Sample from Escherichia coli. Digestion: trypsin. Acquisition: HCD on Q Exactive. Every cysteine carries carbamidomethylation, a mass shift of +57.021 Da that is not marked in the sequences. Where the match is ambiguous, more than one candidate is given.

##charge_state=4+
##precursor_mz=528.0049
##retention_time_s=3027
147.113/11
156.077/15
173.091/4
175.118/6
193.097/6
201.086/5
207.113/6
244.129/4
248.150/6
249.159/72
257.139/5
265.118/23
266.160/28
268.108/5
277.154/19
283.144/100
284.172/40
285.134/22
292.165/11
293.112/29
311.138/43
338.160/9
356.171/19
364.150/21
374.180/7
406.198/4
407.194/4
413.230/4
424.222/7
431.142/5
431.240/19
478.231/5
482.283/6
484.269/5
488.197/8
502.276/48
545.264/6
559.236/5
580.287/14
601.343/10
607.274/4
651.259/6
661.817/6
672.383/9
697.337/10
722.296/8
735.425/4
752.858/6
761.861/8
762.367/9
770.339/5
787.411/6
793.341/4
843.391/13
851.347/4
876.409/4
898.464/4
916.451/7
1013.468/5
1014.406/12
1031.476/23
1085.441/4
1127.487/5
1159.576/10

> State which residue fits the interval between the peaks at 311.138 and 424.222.
The peaks are 113.084 apart, matching leucine or isoleucine (L/I) with residue mass 113.084.

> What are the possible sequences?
{"FYIYEAYKDEDAVAFHK": "99%"}

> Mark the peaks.
| m/z | ion |
|---|---|
| 147.113 | y1 |
| 173.091 | internal-EA-CO |
| 201.086 | internal-EA |
| 244.129 | internal-KD |
| 249.159 | internal-YI-CO |
| 257.139 | internal-FH-CO |
| 265.118 | internal-YE-CO |
| 266.160 | y2-H2O |
| 277.154 | internal-YI |
| 283.144 | a2 |
| 284.172 | y2 |
| 285.134 | internal-FH |
| 292.165 | internal-YK |
| 293.112 | internal-YE |
| 311.138 | b2 |
| 356.171 | internal-AFH |
| 364.150 | internal-YEA |
| 406.198 | internal-IYE |
| 407.194 | internal-YKD |
| 413.230 | y3-H2O |
| 424.222 | b3 |
| 431.142 | internal-DEDA |
| 431.240 | y3 |
| 478.231 | internal-AYKD |
| 484.269 | y4-H2O |
| 488.197 | internal-KDED |
| 502.276 | y4 |
| 580.287 | y10 2+ |
| 601.343 | y5 |
| 661.817 | y11 2+ |
| 672.383 | y6 |
| 697.337 | y12 2+ |
| 752.858 | y13-H2O 2+ |
| 761.861 | y13 2+ |
| 762.367 | y13 2+ isotope |
| 787.411 | y7 |
| 843.391 | y14 2+ |
| 916.451 | y8 |
| 1013.468 | y9-H2O |
| 1031.476 | y9 |
| 1159.576 | y10 |

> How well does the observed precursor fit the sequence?
Expected m/z 528.0046; deviation +0.7 ppm.

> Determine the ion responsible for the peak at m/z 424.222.
Ion b3 is the peak at m/z 424.222: the first 3 residues (FYI), charge 1+.

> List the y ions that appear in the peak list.
y1, y2, y3, y4, y5, y6, y7, y8, y9, y10, y11, y12, y13 and y14.

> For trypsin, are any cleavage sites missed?
Missed after K8; count 1.